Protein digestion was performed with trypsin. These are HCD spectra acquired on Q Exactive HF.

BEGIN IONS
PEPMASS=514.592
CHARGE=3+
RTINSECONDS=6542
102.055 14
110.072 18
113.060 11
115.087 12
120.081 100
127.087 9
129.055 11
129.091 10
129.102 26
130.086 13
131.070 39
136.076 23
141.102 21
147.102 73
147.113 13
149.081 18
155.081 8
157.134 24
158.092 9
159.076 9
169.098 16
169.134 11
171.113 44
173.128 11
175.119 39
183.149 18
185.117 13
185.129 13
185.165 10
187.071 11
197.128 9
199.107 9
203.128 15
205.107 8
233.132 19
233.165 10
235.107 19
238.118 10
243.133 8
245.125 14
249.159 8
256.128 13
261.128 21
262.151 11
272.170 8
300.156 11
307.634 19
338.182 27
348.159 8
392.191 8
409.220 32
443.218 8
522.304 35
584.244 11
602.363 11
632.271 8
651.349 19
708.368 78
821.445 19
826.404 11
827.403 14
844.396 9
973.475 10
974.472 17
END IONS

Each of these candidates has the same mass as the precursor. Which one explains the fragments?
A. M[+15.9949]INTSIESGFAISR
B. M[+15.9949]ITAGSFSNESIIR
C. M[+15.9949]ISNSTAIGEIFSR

C - M[+15.9949]ISNSTAIGEIFSR.

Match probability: 0.99
Marked peaks: 102.055 [imm(E)], 120.081 [imm(F)], 158.092 [y(1)-NH3], 175.119 [y(1)], 197.128 [b(2)-CH4SO], 233.132 [a(2)], 245.125 [y(2)-NH3], 261.128 [b(2)], 262.151 [y(2)], 300.156 [internal IGE], 348.159 [b(3)], 392.191 [y(3)-NH3], 409.220 [y(3)], 522.304 [y(4)], 632.271 [b(6)-H2O], 651.349 [y(5)], 708.368 [y(6)], 821.445 [y(7)]